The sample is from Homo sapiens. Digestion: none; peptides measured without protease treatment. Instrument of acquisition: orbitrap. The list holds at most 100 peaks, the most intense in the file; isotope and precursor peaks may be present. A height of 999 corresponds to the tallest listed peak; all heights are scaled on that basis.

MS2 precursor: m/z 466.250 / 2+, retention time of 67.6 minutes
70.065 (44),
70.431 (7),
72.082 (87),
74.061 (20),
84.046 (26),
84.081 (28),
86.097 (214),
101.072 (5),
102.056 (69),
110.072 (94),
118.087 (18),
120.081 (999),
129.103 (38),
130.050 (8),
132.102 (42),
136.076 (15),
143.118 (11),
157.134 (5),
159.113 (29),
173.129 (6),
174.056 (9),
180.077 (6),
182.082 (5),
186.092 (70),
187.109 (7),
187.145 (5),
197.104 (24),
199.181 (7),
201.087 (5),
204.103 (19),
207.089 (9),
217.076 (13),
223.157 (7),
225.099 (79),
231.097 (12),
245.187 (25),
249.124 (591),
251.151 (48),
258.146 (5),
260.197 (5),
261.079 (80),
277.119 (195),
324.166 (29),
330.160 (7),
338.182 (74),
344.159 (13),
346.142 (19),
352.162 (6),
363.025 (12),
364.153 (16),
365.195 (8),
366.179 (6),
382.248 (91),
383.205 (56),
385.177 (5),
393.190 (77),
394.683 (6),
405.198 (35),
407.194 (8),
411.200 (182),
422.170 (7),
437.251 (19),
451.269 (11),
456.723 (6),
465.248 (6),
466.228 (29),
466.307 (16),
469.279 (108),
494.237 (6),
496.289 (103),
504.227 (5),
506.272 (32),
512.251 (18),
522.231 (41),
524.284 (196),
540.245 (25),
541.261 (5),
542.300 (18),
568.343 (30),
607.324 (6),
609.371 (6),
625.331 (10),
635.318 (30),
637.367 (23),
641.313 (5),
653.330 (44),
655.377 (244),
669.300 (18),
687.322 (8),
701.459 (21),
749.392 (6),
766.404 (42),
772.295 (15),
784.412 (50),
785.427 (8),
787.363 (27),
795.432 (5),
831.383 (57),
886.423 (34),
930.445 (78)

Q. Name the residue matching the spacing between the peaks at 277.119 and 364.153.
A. Spacing 87.034 -> serine (S), residue mass 87.032.

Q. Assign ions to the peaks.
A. {"132.102": "y1", "245.187": "y2", "382.248": "y3", "469.279": "y4", "568.343": "y5", "655.377": "y6", "784.412": "y7", "277.119": "b2", "364.153": "b3", "687.322": "b6", "344.159": "b6^2", "451.269": "y4-H2O", "637.367": "y6-H2O", "766.404": "y7-H2O", "346.142": "b3-H2O", "669.300": "b6-H2O", "249.124": "a2", "159.113": "internal-SV-CO", "187.109": "internal-SV", "197.104": "internal-SH-CO", "207.089": "internal-SH-H2O", "223.157": "internal-HL-CO", "225.099": "internal-SH", "251.151": "internal-HL", "324.166": "internal-VSH", "338.182": "internal-SHL", "411.200": "internal-SVSH", "437.251": "internal-VSHL", "72.082": "imm(V)", "84.046": "imm(E-H2O)", "86.097": "imm(L/I)", "102.056": "imm(E)", "110.072": "imm(H)", "120.081": "imm(F)"}

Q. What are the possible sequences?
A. FESVSHLI - 99%